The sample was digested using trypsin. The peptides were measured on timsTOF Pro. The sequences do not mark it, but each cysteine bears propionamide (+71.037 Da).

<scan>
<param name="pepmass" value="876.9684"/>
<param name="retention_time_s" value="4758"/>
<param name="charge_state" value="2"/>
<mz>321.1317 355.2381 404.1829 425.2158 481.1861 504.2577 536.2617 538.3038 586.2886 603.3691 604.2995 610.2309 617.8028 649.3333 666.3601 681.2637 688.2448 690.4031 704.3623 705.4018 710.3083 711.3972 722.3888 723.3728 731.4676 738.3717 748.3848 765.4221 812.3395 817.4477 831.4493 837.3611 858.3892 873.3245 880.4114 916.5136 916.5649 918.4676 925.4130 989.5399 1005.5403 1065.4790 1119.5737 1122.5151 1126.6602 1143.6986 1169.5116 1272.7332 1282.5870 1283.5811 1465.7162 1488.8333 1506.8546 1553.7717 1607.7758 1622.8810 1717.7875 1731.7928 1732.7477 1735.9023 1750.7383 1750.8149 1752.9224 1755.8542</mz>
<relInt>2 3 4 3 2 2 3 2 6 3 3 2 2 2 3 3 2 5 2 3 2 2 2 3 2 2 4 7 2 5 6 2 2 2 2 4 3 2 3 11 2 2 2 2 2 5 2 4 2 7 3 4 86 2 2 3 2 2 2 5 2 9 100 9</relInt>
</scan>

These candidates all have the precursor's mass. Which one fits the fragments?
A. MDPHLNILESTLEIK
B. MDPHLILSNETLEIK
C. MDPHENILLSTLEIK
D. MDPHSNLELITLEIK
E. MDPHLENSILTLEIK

MDPHENILLSTLEIK (C).

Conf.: high
Peak annotations: 603.3691 is y5, 690.4031 is y6 +S, 916.5649 is y8 +LL, 1143.6986 is y10 +NI, 1272.7332 is y11 +E, 705.4018 is y12²⁺ +H, 1506.8546 is y13 +P, 481.1861 is b4, 610.2309 is b5 +E, 837.3611 is b7 +NI, 1126.6602 is y10-NH3, 1488.8333 is y13-H2O, 617.8028 is b11-NH3²⁺, 738.3717 is b13-H2O²⁺, 1752.9224 is parent